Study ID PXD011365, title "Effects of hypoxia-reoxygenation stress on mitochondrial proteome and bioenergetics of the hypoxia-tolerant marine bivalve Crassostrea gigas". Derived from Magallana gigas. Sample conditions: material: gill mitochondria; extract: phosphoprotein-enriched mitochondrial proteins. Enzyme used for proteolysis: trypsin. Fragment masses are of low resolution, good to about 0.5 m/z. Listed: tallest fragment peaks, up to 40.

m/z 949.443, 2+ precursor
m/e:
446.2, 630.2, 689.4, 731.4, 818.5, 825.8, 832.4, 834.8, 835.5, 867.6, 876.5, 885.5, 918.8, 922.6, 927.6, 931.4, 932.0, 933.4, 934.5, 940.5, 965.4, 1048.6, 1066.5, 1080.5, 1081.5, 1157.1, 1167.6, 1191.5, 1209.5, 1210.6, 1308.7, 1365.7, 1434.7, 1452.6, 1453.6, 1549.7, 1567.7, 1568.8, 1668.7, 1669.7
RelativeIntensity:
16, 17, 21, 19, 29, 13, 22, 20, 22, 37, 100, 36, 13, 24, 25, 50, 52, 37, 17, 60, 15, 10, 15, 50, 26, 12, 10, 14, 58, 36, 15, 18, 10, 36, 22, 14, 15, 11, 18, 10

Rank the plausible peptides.
TKTDSGVEFTTTGSHSDK (98%)

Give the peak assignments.
630.2 is y6; 731.4 is y7 +T; 832.4 is y8 +T; 933.4 is y9 +T; 1080.5 is y10 +F; 1209.5 is y11 +E; 1308.7 is y12 +V; 1365.7 is y13 +G; 1452.6 is y14 +S; 1567.7 is y15 +D; 1668.7 is y16 +T; 834.8 is y16^2; 446.2 is b4; 689.4 is b7 +SGV; 818.5 is b8 +E; 965.4 is b9 +F; 1066.5 is b10 +T; 1167.6 is b11 +T; 1549.7 is b15; 876.5 is b17^2 +SD; 1191.5 is y11-H2O; 1434.7 is y14-H2O; 825.8 is y16-H2O^2; 940.5 is prec-H2O^2; 934.5 is y9 13C; 1081.5 is y10 13C; 1210.6 is y11 13C; 1453.6 is y14 13C; 1568.8 is y15 13C; 1669.7 is y16 13C

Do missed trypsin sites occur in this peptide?
1 (after K2).

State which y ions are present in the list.
y6, y7, y8, y9, y10, y11, y12, y13, y14, y15 and y16.

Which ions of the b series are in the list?
b4, b7, b8, b9, b10, b11, b15 and b17.